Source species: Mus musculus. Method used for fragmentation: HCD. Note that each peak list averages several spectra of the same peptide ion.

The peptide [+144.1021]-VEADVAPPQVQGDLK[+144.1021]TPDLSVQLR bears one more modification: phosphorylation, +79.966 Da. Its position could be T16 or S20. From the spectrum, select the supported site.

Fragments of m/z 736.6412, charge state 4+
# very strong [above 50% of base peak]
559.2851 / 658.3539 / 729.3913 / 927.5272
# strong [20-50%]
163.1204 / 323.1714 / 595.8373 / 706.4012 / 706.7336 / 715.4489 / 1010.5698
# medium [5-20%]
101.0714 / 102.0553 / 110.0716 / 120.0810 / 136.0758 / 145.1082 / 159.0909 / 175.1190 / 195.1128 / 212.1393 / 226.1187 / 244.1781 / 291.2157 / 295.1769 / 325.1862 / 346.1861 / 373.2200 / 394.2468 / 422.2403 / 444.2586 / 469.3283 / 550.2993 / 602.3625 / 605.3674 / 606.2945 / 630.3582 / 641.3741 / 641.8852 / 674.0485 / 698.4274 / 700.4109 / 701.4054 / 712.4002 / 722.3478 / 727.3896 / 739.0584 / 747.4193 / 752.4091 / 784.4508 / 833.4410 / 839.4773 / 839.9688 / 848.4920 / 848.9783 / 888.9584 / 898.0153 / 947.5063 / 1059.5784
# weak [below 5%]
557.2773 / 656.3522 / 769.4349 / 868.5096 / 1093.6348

With the modification on T16 there is a fit to y5 at 602.3625, y6 at 715.4489 and y8 at 927.5272; with it on S20 there is not. [+144.1021]-VEADVAPPQVQGDLK[+144.1021]T[+79.9663]PDLSVQLR, modified at T16.

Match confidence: 99%
Assignments: {"Imm-Q": 101.0714, "Imm-E": 102.0553, "tag ion": 145.1082, "y1": 175.1190, "int. PP": 195.1128, "int. PQ": 226.1187, "b1": 244.1781, "int. PPQ": 323.1714, "int. PQV": 325.1862, "b2": 373.2200, "int. PPQV": 422.2403, "b3": 444.2586, "int. PPQVQ": 550.2993, "b4": 559.2851, "y5": 602.3625, "a5": 630.3582, "y10-98^2+": 641.8852, "b5": 658.3539, "y6-17": 698.4274, "a6": 701.4054, "y6": 715.4489, "b6": 729.3913, "y18^3+": 739.0584, "y11^2+": 747.4193, "y13-98^2+": 784.4508, "y13^2+": 833.4410, "y14-17^2+": 888.9584, "y15-98^2+": 898.0153, "y8": 927.5272, "y9-98": 1010.5698}